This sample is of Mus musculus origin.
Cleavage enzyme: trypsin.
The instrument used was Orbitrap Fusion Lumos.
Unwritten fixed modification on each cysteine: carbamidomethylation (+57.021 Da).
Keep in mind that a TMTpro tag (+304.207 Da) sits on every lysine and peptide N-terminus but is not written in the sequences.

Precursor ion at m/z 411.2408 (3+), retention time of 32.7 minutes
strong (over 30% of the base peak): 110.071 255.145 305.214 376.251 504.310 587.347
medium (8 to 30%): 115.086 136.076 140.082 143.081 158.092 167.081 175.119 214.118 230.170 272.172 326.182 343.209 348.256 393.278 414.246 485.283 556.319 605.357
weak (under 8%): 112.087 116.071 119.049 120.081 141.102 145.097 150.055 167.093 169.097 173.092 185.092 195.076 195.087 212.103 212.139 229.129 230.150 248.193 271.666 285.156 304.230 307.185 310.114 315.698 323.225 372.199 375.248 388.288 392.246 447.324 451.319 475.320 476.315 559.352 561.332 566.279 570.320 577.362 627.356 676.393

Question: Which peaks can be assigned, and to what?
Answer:
b1 376.251
y2-NH3 255.145
cleaved tag 305.214
b2 504.310
b3-H2O 587.347
a1 348.256
y4 414.246
y6 556.319
y1 175.119
y5 485.283
b3 605.357
AA-CO internal 115.086
AA internal 143.081
AAA internal 214.118
y2 272.172
y1-NH3 158.092
y3 343.209
y3-NH3 326.182
AP internal 169.097
a2 476.315
y7 627.356
a3 577.362
b4 676.393
imm. R-NH3 112.087
AP-CO internal 141.102
AAAA internal 285.156
TA-CO internal 145.097
TA internal 173.092

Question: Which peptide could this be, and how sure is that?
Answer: AQTAAAAAPR
Confidence in the match: almost certain

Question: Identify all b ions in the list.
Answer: b1, b2, b3 and b4.

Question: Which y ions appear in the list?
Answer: y1, y2, y3, y4, y5, y6 and y7.

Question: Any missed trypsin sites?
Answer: No missed cleavages.

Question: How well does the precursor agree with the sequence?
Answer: Theoretical m/z = 411.2408, thus error = 0.0 ppm.